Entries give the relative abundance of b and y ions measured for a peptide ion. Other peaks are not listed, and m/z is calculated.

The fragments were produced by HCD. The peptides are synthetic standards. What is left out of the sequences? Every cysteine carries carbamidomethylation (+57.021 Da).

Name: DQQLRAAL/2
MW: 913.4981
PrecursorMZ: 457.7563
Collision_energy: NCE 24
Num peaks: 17
132.102 270 y(1)
203.139 120 y(2)
244.093 569 b(2)
274.176 40 y(3)
321.172 80 b(5)^2
336.214 40 y(6)^2
356.690 320 b(6)^2
372.151 190 b(3)
392.209 230 b(7)^2
400.243 40 y(7)^2
430.277 310 y(4)
485.235 40 b(4)
543.361 460 y(5)
641.337 120 b(5)
671.420 999 y(6)
712.374 180 b(6)
783.411 290 b(7)

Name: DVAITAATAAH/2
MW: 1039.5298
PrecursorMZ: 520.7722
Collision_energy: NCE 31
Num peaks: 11
156.077 320 y(1)
215.103 999 b(2)
227.114 230 y(2)
286.140 999 b(3)
298.151 150 y(3)
399.199 130 y(4)
470.236 310 y(5)
541.273 310 y(6)
642.321 949 y(7)
755.405 220 y(8)
826.442 340 y(9)

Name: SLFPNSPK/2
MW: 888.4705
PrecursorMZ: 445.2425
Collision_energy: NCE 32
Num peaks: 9
147.113 20 y(1)
201.123 350 b(2)
244.166 220 y(2)
271.650 180 y(5)^2
331.198 190 y(3)
345.184 90 y(6)^2
445.241 150 y(4)
542.293 999 y(5)
689.362 679 y(6)

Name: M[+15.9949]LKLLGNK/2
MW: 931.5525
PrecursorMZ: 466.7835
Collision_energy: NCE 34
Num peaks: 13
147.113 999 y(1)
261.127 217 b(2)
261.156 185 y(2)
308.199 76 b(5)^2
318.177 445 y(3)
336.724 130 y(6)^2
389.222 119 b(3)
393.266 76 y(7)^2
431.261 500 y(4)
502.306 228 b(4)
544.345 739 y(5)
615.390 119 b(5)
672.440 727 y(6)

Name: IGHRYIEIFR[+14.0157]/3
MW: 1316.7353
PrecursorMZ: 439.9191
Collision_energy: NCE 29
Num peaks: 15
171.113 20 b(2)
189.135 50 y(1)
314.172 40 b(5)^2
336.203 50 y(2)
370.714 20 b(6)^2
435.235 30 b(7)^2
449.287 70 y(3)
505.793 90 y(7)^2
574.322 180 y(8)^2
578.330 120 y(4)
602.833 999 y(9)^2
627.336 20 b(5)
691.414 20 y(5)
854.477 40 y(6)
869.463 20 b(7)

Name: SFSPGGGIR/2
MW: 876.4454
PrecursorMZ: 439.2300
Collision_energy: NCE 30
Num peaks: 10
175.119 60 y(1)
235.108 480 b(2)
278.664 849 y(6)^2
322.140 100 b(3)
322.180 170 y(7)^2
345.224 20 y(3)
402.246 130 y(4)
459.267 470 y(5)
556.320 999 y(6)
643.352 849 y(7)

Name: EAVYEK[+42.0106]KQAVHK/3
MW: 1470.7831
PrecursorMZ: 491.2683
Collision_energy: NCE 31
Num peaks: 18
147.113 70 y(1)
201.087 70 b(2)
284.172 140 y(2)
300.155 30 b(3)
355.719 30 y(6)^2
383.240 40 y(3)
440.772 250 y(7)^2
454.277 70 y(4)
463.219 70 b(4)
505.293 270 y(8)^2
582.336 80 y(5)
586.825 999 y(9)^2
636.359 240 y(10)^2
671.878 40 y(11)^2
710.431 90 y(6)
880.536 50 y(7)
890.462 20 b(7)
1009.579 20 y(8)

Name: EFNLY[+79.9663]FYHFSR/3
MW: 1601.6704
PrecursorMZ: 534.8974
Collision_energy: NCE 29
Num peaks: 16
175.119 40 y(1)
262.151 90 y(2)
273.643 140 y(4)^2
277.118 50 b(2)
355.174 140 y(5)^2
391.161 20 b(3)
409.219 300 y(3)
428.709 280 y(6)^2
546.278 340 y(4)
550.224 999 y(7)^2
606.766 549 y(8)^2
663.787 270 y(9)^2
709.342 210 y(5)
737.321 20 y(10)^2
856.410 210 y(6)
1099.440 160 y(7)

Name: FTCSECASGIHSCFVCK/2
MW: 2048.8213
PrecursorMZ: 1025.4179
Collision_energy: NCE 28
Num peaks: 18
249.123 80 b(2)
307.143 829 y(2)
406.212 100 y(3)
409.154 120 b(3)
553.280 80 y(4)
625.229 80 b(5)
713.311 330 y(5)
800.343 589 y(6)
821.345 130 y(14)^2
901.360 879 y(15)^2
937.402 999 y(7)
951.884 450 y(16)^2
952.365 350 b(16)^2
1050.486 100 y(8)
1107.507 460 y(9)
1194.539 599 y(10)
1265.577 310 y(11)
1425.607 290 y(12)